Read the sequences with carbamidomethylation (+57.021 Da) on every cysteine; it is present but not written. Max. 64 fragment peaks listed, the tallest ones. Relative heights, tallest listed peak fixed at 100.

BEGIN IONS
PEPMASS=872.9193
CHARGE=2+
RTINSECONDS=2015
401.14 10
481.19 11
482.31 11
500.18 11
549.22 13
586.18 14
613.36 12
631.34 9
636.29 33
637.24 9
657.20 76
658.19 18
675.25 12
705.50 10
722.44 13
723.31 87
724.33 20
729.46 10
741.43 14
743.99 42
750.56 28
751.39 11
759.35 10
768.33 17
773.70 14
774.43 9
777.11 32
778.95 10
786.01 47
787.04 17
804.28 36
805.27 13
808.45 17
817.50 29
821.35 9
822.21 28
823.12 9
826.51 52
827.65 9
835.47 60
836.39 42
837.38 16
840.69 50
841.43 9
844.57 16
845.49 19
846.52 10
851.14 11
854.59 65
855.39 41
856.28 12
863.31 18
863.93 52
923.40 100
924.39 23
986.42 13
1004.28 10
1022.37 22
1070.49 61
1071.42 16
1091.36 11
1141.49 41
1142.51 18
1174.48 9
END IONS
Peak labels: [(549.22, "y5"), (636.29, "y6"), (923.40, "y8"), (1070.49, "y9"), (1141.49, "y10"), (743.99, "y13 2+"), (808.45, "y14 2+"), (675.25, "b6"), (822.21, "b7"), (586.18, "b5-H2O"), (657.20, "b6-H2O"), (804.28, "b7-H2O"), (1091.36, "b9-H2O"), (863.93, "prec-H2O 2+"), (637.24, "y6 M+1"), (823.12, "b7 M+1"), (924.39, "y8 M+1"), (1071.42, "y9 M+1"), (1142.51, "y10 M+1")]
Plausible peptides:
1. EECGKAFTWSSTLTK, very strong
Mods: only the fixed ones; Molecular formula: C76H117N19O26S; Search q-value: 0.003; Measured neutral mass: 1743.824 Da

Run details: Sample conditions: run type: standard; material: synthetic tryptic peptide pool. Spectra from Orbitrap Fusion ETD, fragmentation method CID. Low-resolution MS/MS; allow 0.5 m/z on fragment masses. No biological sample was used; the peptides were synthesised.